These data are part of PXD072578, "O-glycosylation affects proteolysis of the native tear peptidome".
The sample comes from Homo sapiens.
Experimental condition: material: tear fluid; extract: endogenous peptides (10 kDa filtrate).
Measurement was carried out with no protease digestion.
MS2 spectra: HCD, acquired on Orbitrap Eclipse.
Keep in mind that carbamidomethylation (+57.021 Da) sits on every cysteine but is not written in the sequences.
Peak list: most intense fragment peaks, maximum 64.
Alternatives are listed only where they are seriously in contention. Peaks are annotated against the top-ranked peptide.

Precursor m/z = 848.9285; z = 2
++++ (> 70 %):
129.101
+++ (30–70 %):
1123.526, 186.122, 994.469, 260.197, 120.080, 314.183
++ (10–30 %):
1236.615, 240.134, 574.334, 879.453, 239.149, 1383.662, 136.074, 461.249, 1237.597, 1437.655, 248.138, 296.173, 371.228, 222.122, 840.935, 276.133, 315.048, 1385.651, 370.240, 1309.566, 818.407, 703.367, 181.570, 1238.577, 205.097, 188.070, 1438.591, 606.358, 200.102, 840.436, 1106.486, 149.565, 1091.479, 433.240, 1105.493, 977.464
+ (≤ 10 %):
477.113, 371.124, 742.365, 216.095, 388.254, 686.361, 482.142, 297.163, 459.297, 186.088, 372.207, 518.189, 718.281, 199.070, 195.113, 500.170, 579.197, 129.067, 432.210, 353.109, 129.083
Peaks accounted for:
  994.469 y8
  120.080 imm(F)
  314.183 b4
  1236.615 y10
  240.134 b3-NH3
  239.149 b3-H2O
  1383.662 y11
  461.249 b5
  296.173 b4-H2O
  703.367 b7
  977.464 y8-NH3
  686.361 b7-NH3
  186.088 internal-AGG
Top hit: KAGGFEIQEESKQFV
Confidence: 45%
Also possible: KAGGFIEQEESKQFV, 10%
The order of two neighbouring residues is in doubt.
Neutral mass: 1695.842 Da